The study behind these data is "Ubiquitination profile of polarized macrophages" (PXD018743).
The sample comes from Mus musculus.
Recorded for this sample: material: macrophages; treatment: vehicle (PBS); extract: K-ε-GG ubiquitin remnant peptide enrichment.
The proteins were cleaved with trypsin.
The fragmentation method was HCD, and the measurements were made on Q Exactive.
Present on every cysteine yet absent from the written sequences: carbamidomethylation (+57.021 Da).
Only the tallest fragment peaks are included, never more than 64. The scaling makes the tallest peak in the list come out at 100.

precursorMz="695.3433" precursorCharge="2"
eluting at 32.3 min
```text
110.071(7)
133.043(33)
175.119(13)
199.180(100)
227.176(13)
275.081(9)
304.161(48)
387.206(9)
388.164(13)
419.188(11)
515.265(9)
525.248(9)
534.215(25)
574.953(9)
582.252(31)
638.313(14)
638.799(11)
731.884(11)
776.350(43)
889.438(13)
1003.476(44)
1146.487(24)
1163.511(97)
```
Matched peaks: 199.180 is a2 | 1163.511 is y8 | 304.161 is y2 | 1003.476 is y7 | 776.350 is y5 | 133.043 is imm(C(cam)) | 582.252 is y8^2 | 534.215 is y4 | 1146.487 is y8-NH3 | 227.176 is b2 | 175.119 is y1 | 889.438 is y6 | 388.164 is internal-ICN | 638.799 is y9^2 | 419.188 is y3 | 275.081 is internal-CN | 387.206 is b3
Best candidate: IICNLK(gg)DDER [confident]
PTMs: a diglycine remnant of ubiquitin on K6 | Monoisotopic mass: 1388.6718 Da | Share of listed intensity explained: 90% | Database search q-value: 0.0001 | Organism: Mus musculus